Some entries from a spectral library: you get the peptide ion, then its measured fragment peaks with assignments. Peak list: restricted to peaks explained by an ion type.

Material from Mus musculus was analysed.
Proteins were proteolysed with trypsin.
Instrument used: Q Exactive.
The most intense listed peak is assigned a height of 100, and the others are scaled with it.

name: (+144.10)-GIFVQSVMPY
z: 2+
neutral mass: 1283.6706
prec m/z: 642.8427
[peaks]
  101.071 | 4% "imm(Q)"
  104.053 | 7% "imm(M)"
  120.081 | 25% "imm(F)"
  136.076 | 27% "imm(Y)"
  145.108 | 14% "intact tag"
  182.081 | 3% "y1"
  202.130 | 4% "b1"
  279.134 | 100% "y2"
  287.219 | 6% "a2"
  315.215 | 18% "b2"
  410.174 | 6% "y3"
  434.288 | 13% "a3"
  462.284 | 54% "b3"
  533.357 | 10% "a4"
  561.352 | 48% "b4"
  661.416 | 4% "a5"
  689.412 | 30% "b5"
  758.433 | 47% "b6-H2O"
  776.443 | 21% "b6"
  857.502 | 19% "b7-H2O"
How sure: 0.99